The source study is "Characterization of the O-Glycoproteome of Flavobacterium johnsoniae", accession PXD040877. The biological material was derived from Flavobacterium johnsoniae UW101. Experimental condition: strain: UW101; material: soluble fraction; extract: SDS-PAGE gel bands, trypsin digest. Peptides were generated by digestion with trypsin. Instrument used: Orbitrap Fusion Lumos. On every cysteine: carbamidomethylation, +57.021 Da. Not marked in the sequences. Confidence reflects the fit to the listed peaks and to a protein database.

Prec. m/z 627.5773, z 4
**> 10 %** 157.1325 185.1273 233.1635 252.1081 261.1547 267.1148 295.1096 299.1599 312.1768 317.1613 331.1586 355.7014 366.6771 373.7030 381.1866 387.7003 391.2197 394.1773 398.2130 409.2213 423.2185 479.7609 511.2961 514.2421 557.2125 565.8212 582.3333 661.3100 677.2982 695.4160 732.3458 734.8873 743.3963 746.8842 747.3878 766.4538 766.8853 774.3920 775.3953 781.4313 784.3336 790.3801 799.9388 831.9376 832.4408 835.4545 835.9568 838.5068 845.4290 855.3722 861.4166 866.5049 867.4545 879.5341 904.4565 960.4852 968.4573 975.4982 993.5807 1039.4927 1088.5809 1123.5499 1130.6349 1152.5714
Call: M[Oxidation]KTHFIAIGGSAM[Oxidation]HNLALALHNK
Assignment confidence: confident
PTMs: oxidation on M1 and oxidation on M13 | Molecular formula: C110H179N33O30S2 | Precursor mass error: -5.4 ppm | Cleavages seen: 15 of 22 | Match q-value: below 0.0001 | Protein's organism: Flavobacterium johnsoniae | Neutral mass: 2506.280 Da
Peak annotations: y(2) 261.1547 | y(3) 398.2130 | y(4) 511.2961 | y(5) 582.3333 | y(6) 695.4160 | y(7) 766.4538 | y(8) 879.5341 | y(9) 993.5807 | y(10) 1130.6349 | y(10)^2 565.8212 | y(14)^2 746.8842 | y(15)^2 775.3953 | y(16)^2 831.9376 | y(17)^2 867.4545 | b(4) 514.2421 | b(5) 661.3100 | b(5)^2 331.1586 | b(6) 774.3920 | b(6)^2 387.7003 | b(7) 845.4290 | b(7)^2 423.2185 | b(8)^2 479.7609 | y(3)-17 381.1866 | y(15)-64^2 743.3963 | y(15)-17^2 766.8853 | y(16)-64^2 799.9388 | y(17)-64^2 835.4545 | b(7)-64 781.4313 | int IA-28 157.1325 | int IA 185.1273 | int HN 252.1081 | y(14)^2 isotope 747.3878 | y(16)^2 isotope 832.4408 | y(17)-64^2 isotope 835.9568